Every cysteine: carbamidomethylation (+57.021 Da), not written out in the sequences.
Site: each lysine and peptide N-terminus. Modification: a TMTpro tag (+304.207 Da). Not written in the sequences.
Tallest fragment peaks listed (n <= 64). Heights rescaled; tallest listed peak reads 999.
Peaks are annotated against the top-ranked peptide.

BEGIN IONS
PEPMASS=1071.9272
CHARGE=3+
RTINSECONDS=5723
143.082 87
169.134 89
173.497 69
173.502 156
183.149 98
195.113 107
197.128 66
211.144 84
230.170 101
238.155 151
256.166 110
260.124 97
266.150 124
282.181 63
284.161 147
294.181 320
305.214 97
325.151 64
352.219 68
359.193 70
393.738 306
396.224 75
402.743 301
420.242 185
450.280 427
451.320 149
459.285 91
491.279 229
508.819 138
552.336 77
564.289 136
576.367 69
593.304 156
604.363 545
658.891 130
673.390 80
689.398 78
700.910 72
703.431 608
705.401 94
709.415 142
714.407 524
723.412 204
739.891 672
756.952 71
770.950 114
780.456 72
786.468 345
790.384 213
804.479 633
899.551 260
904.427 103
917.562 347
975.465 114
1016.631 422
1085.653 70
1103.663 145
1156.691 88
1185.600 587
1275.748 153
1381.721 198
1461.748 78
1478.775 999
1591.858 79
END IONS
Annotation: {"564.289": "y4", "790.384": "y6", "904.427": "y7", "975.465": "y8", "1185.600": "y10", "593.304": "y10²⁺", "1381.721": "y12", "1478.775": "y13", "739.891": "y13²⁺", "1591.858": "y14", "420.242": "b1", "491.279": "b2", "604.363": "b3", "703.431": "b4", "804.479": "b5", "917.562": "b6", "1016.631": "b7", "1103.663": "b8", "1461.748": "y13-NH3", "786.468": "b5-H2O", "899.551": "b6-H2O", "1085.653": "b8-H2O", "1156.691": "b9-H2O", "576.367": "a3", "169.134": "int. PV-CO", "183.149": "int. IP-CO", "195.113": "int. PP", "197.128": "int. PV", "211.144": "int. IP", "282.181": "int. PLA", "294.181": "int. PPV", "396.224": "int. PLAN", "305.214": "intact tag"}
Sequence: DAIVTIVSAM(+15.99)STIIPPVPLANPENQFR
Estimated confidence: 0.90
Could also be: none in contention
Mods: oxidation on M10
Elemental formula: C138[13C]7H238N34[15N]2O43S
Error: +4.9 ppm
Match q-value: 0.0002
Source protein: Guanine nucleotide-binding protein G(olf) subunit alpha (Gnal, P38406)
Order not fixed by the main ion series: A9-I13, P16-V17, P18-L19, P22-E23, N24-R27

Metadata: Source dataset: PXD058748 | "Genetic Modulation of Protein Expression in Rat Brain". Taxonomy: Rattus norvegicus. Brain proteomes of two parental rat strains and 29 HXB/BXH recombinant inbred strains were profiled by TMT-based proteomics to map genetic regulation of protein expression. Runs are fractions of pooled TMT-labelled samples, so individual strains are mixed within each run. Conditions of this sample: material: whole brain. enzyme=trypsin. Acquisition: HCD on Orbitrap Fusion.